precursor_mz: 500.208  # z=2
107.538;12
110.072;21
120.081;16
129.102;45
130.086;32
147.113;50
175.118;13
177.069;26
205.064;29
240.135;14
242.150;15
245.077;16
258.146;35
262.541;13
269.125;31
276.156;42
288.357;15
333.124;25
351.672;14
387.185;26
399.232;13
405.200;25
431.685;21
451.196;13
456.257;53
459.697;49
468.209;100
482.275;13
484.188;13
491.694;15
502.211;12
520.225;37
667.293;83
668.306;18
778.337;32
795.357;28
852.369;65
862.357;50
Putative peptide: M[Oxidation]GQFDEEK - firm
Modified residues: oxidation on M1
Chemical formula: C41H62N10O17S
Theoretical neutral mass: 998.4015 Da
Intensity explained: 65%
Protein match: CAP-Gly domain-containing protein (RvY_17197-1, A0A1D1W5A9)
Protein positions: 128-135
Neutral mass: 998.401 Da
Order not fixed by the main ion series: none
Assigned peaks: 147.113 (y1), 276.156 (y2), 405.200 (y3), 520.225 (y4), 667.293 (y5), 795.357 (y6), 852.369 (y7), 205.064 (b2), 333.124 (b3), 129.102 (y1-18), 130.086 (y1-17), 258.146 (y2-18), 387.185 (y3-18), 502.211 (y4-18), 269.125 (b3-64), 177.069 (a2), 468.209 (precursor-64^2+), 491.694 (precursor-17^2+), 245.077 (int. DE), 120.081 (F immonium)

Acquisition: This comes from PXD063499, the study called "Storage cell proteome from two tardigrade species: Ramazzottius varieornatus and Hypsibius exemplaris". Organisms in this study: Ramazzottius varieornatus and Hypsibius exemplaris. The proteins were cleaved with trypsin. The fragmentation method was HCD, and the measurements were made on Orbitrap Exploris 480.